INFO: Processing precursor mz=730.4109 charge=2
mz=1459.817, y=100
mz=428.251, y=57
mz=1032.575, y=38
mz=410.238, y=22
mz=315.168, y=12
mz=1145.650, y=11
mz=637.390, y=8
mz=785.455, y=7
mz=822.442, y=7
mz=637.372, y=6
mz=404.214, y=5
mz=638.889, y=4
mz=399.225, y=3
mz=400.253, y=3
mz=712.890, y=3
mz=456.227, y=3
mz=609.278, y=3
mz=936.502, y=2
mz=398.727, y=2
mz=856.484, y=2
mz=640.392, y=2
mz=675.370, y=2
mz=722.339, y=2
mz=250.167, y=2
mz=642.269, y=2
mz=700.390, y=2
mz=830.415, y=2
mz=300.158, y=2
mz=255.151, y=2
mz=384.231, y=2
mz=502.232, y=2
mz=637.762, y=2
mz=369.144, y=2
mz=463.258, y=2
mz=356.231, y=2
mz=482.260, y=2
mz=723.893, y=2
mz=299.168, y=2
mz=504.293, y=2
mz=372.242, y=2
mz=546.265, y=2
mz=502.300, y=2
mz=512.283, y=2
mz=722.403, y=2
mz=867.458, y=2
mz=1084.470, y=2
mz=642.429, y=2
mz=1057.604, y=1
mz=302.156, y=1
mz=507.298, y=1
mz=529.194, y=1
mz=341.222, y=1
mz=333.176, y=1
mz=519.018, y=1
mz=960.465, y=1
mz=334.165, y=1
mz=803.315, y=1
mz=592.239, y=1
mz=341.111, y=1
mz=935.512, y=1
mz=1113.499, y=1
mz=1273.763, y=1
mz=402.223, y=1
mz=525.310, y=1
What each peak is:
y3	333.176
y4	404.214
y7	675.370
y8	822.442
y9	935.512
y10	1032.575
y11	1145.650
y12	1273.763
y12²⁺	637.372
b3	315.168
b4	428.251
b5	525.310
b7	785.455
b8	856.484
b4-H2O	410.238
b5-H2O	507.298
b7-H2O²⁺	384.231
a4	400.253
p	1459.817
int VAE	300.158
Sequence: GEKLPIFATVAEGK (confident, 99%)
PTMs: none | Formula: C67H110N16O20 | Precursor mass error: -0.7 ppm | Share of listed intensity explained: 77% | Backbone bonds with an ion: 9 of 13 | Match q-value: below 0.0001 | Species: Brucella abortus | Measured neutral mass: 1458.807 Da | Order taken from the database: G1-E2, T9-V10, E12-K14

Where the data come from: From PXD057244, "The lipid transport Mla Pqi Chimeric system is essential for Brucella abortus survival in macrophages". organism=Brucella abortus. Sample details: material: cell lysate; extract: Strep-tag affinity pull-down of MpcA (MagStrep XT beads). Peptides were produced with trypsin as the protease. Which instrument? timsTOF Pro.